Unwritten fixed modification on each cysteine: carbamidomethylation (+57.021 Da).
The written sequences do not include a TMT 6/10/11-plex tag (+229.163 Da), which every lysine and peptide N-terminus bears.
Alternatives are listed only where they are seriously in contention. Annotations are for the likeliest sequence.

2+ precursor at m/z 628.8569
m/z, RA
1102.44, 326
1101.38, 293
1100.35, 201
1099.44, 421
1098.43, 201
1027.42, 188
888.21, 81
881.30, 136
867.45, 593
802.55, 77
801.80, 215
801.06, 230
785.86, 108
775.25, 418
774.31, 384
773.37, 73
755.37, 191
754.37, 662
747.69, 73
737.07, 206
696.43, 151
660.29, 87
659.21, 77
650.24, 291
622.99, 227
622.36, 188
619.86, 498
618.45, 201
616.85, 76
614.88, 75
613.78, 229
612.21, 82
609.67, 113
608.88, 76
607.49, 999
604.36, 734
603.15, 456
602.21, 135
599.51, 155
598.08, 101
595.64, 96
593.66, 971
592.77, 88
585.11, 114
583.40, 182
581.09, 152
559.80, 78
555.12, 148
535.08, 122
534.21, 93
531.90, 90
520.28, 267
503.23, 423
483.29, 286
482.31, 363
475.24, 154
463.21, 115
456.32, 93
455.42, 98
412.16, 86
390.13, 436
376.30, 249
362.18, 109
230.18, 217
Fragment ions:
362.18: a1
376.30: y1
390.13: b1
463.21: y2
475.24: a2
503.23: b2
520.28: y3
607.49: y4
619.86: precursor-H2O^2+
622.36: a3
650.24: b3
754.37: y5
755.37: y5 iso1
867.45: y6
881.30: b6
Assignment: CLFSGSK (confidence 99%)
Molecular formula: C50[13C]8H95N11[15N]2O15S
Precursor error: -0.6 ppm
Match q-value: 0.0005
Protein's organism: Mus musculus
Stretches of unproven order: none

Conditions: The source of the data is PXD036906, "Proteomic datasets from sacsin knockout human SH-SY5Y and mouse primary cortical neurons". Material from Mus musculus was analysed. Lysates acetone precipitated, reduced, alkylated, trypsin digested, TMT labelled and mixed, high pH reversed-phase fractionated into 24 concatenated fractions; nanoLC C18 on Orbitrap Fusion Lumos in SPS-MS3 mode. The peptides come from proteins digested with trypsin. Fragmentation: CID. Fragments were measured at unit resolution, so match them within 0.5 m/z.